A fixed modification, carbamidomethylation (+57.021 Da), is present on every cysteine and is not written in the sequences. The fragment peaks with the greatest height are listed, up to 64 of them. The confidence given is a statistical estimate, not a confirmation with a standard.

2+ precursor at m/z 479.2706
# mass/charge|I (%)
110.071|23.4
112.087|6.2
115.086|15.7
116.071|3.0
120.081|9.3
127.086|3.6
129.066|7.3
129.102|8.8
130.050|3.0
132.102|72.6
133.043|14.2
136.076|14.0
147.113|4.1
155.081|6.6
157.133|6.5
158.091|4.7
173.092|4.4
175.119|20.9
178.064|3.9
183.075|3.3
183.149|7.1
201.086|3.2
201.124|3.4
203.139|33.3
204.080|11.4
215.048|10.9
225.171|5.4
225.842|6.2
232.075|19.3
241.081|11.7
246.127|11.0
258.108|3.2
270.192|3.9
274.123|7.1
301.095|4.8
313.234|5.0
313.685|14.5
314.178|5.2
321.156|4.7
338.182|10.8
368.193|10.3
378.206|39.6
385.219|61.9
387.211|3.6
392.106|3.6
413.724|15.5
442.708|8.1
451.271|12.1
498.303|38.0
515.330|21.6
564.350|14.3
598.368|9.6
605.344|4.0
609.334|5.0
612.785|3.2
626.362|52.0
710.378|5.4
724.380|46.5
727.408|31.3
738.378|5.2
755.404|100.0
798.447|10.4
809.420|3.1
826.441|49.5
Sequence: RLDIQEAL - 99%
Chemical formula: C41H72N12O14 | Precursor error: -2.6 ppm | Backbone bonds with an ion: 6 of 7 | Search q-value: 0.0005 | Protein's organism: Homo sapiens | Neutral mass: 956.527 Da | Cleavage: one end was not made by the enzyme
Matched peaks: b_6 (755.404), y_1 (132.102), b_3 (385.219), b_5 (626.362), b_7 (826.441), b_6^2 (378.206), b_4 (498.303), y_2 (203.139), a_6 (727.408), b_7^2 (413.724), b_5^2 (313.685), a_7 (798.447), b_3-NH3 (368.193), a_5 (598.368), R-NH3 immonium (112.087), b_6-NH3 (738.378), b_5-NH3 (609.334), int. EA-CO (173.092), b_2 (270.192), int. EA-H2O (183.075), int. EA (201.086), int. QE (258.108), b_7-NH3 (809.420)

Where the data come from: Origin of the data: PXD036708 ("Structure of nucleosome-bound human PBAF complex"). The biological material was derived from Homo sapiens. Sample details: strain: Expi293F; material: purified recombinant PBAF complex bound to acetylated nucleosome; treatment: DSS cross-linking with ADP-BeF3. Protein digestion was performed with trypsin. MS/MS on Q Exactive, fragmentation by HCD.